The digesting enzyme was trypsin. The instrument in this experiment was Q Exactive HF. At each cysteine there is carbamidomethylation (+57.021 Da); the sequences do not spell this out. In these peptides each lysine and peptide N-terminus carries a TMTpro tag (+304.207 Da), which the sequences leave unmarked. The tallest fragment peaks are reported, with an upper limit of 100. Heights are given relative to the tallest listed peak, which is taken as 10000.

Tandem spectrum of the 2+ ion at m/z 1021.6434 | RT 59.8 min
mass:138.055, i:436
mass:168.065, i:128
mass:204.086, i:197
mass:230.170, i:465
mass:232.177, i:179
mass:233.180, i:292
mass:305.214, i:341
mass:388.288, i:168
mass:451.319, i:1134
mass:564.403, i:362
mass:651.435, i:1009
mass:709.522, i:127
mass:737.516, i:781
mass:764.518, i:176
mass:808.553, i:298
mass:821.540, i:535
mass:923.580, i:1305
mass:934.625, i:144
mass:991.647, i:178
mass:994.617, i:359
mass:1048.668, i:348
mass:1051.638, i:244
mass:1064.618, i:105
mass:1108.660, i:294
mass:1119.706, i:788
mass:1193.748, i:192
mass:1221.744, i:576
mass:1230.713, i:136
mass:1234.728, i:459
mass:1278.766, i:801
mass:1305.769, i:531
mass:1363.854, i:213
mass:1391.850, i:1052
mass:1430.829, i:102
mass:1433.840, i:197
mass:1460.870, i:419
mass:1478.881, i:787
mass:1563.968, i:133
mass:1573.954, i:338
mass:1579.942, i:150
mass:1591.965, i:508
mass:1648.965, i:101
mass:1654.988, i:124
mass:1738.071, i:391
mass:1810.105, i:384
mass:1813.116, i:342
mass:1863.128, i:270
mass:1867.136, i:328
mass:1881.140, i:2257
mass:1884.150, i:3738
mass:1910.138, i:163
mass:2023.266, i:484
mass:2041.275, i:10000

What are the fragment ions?
305.21,intact tag
451.32,y1
564.40,y2
651.44,y3
709.52,a1
737.52,b1
764.52,y4
808.55,b2
821.54,y5
923.58,b3
934.63,y6
991.65,y7
994.62,b4
1048.67,y8
1051.64,b5
1108.66,b6
1119.71,y9
1193.75,a7
1221.74,b7
1234.73,y10
1278.77,b8
1305.77,y11
1363.85,a9
1391.85,b9
1460.87,b10-H2O
1478.88,b10
1563.97,a11
1573.95,b11-H2O
1591.97,b11

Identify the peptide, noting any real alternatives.
KADAGGLGISIK
P(correct): 0.99
Could also be: none found

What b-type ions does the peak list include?
b1, b2, b3, b4, b5, b6, b7, b8, b9, b10 and b11.

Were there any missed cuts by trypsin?
Yes, 1: after K1.

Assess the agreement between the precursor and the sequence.
Expected m/z 1021.6431; deviation +0.3 ppm.

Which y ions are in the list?
y1, y2, y3, y4, y5, y6, y7, y8, y9, y10 and y11.